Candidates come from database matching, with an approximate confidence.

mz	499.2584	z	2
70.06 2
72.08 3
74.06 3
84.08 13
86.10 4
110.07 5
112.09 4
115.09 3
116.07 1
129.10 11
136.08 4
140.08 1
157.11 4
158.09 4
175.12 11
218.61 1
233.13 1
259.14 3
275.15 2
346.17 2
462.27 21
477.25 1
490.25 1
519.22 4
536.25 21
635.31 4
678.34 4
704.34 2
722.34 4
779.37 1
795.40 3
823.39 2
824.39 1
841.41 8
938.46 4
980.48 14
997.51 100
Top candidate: RYTDVSTR, probability 99%
Modifications: none
Precursor error: +3.4 ppm
Share of listed intensity explained: 77%
Bonds covered: 6 of 7
Protein: Thioredoxin-related transmembrane protein 2 (TMX2, Q9Y320)
Protein positions: 198-205
Protein's organism: Homo sapiens
Order not fixed by the main ion series: T3-D4
Peak annotations: V immonium 72.08 | T immonium 74.06 | R-NH3 immonium 112.09 | Y immonium 136.08 | y_1-H2O 157.11 | y_1-NH3 158.09 | y_1 175.12 | y_2-NH3 259.14 | y_3-NH3 346.17 | y_4 462.27 | prec-H2O 2+ 490.25 | b_4-NH3 519.22 | b_4 536.25 | b_5 635.31 | y_6 678.34 | b_6-H2O 704.34 | b_6 722.34 | a_7 795.40 | b_7 823.39 | y_7-NH3 824.39 | y_7 841.41 | prec 997.51

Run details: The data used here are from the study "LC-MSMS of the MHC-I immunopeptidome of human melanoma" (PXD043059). Source species: Homo sapiens. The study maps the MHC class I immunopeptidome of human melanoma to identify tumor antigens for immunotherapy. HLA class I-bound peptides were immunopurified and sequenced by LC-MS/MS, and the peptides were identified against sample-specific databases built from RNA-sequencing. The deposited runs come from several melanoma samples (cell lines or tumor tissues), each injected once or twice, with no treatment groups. Sample details: extract: MHC class I immunoprecipitated peptides. The peptides were measured without protease digestion. The instrument was orbitrap.